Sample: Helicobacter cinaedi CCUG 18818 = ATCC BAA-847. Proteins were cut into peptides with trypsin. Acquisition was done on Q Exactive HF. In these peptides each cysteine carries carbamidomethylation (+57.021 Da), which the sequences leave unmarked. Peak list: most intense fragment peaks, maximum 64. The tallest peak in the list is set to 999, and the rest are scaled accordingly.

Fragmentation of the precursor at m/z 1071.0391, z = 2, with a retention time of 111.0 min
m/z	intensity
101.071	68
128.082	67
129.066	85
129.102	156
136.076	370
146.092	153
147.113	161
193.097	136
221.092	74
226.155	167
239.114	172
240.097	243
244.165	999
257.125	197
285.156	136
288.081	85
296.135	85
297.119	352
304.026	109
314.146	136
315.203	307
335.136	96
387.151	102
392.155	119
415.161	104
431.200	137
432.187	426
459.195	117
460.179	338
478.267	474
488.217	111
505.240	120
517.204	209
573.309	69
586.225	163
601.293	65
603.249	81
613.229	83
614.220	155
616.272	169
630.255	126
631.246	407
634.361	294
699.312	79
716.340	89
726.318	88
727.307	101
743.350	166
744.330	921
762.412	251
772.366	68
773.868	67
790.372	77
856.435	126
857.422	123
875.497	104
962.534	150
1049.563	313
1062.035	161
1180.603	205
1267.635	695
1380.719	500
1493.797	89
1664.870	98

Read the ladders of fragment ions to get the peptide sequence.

The precursor is at m/z 1071.0391, its charge is 2+, and its neutral mass is 2140.064 Da.

For the y series, read from the C-terminus and start from water plus a proton (19.018):
y1 147.113: +128.095 = K
y2 244.165: +97.052 = P
y3 315.203: +71.038 = A
y4 478.267: +163.064 = Y
y(n) 634.361: +156.094 = possibly R, or G + V (order not shown)
y(n) 762.412: +128.051 = Q
y(n) 875.497: +113.085 = L/I
y(n) 962.534: +87.037 = S
y(n) 1049.563: +87.029 = S
y(n) 1180.603: +131.040 = M
y(n) 1267.635: +87.032 = S
y(n) 1380.719: +113.084 = L/I
y(n) 1493.797: +113.078 = L/I
y(n) 1664.870: +171.073 = possibly G + N (order not shown)
From the final y ion to the whole peptide (MH+): 476.20 = a stretch that the mass alone does not identify

b fragments, read from the N-terminus, starting with one proton (1.007):
b2 257.125: +256.118 = perhaps Q + Q
b3 314.146: +57.021 = G

Given the precursor mass, the b ion at 314.146 and the y ion at 1664.870 break bonds that are 163.06 apart: Y

So far the sequence reads (256.118 Da)GY(171.073 Da)LLSMSSLQ(156.094 Da)YAPK, with masses in place of the unread parts. I and L are not distinguished.

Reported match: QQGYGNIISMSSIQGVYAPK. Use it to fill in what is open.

QQ accounts for the 256.118 gap (calc. 256.117).
GN accounts for the 171.073 gap (calc. 171.064).
GV accounts for the 156.094 gap (calc. 156.090).
Total: 2140.062 Da calculated, 2140.064 Da from the precursor.

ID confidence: 99%
Assignments: y1 147.113, y2 244.165, y3 315.203, y4 478.267, y6 634.361, y7 762.412, y8 875.497, y9 962.534, y10 1049.563, y11 1180.603, y12 1267.635, y13 1380.719, y14 1493.797, y16 1664.870, b2 257.125, b3 314.146, y1-H2O 129.102, y2-H2O 226.155, b2-H2O 239.114, b2-NH3 240.097, b3-H2O 296.135, b3-NH3 297.119, b4-H2O 459.195, b4-NH3 460.179, b5-NH3 517.204, b6-NH3 631.246, b7-H2O 743.350, b7-NH3 744.330, b8-H2O 856.435, b8-NH3 857.422, a1 101.071, p-H2O 2+ 1062.035, GY-CO internal 193.097, GY internal 221.092, GNI internal 285.156, YGN internal 335.136, GYGN internal 392.155, immonium Y 136.076